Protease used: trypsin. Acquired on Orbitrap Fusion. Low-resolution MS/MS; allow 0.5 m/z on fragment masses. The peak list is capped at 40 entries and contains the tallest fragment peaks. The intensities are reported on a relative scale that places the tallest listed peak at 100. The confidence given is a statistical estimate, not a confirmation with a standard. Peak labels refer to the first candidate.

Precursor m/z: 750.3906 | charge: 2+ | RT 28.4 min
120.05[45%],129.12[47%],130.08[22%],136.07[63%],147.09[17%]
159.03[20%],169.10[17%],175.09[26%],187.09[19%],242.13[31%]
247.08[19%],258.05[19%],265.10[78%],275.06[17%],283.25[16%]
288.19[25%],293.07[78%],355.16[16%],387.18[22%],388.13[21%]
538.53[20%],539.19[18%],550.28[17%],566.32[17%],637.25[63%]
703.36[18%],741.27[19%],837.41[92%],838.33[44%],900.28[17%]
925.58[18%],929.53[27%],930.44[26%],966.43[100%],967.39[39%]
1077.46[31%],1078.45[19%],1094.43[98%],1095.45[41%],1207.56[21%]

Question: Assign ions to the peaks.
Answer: y1 = 175.09; y2 = 288.19; y3 = 387.18; y4 = 550.28; y5 = 637.25; y7 = 837.41; y8 = 966.43; y9 = 1094.43; y10 = 1207.56; b2 = 293.07; y9-NH3 = 1077.46; b2-H2O = 275.06; a2 = 265.10; p-H2O^2 = 741.27; imm. Y = 136.07; y7 iso1 = 838.33; y8 iso1 = 967.39; y9-NH3 iso1 = 1078.45; y9 iso1 = 1095.45

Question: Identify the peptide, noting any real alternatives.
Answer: EYIQESLSYVLR 99%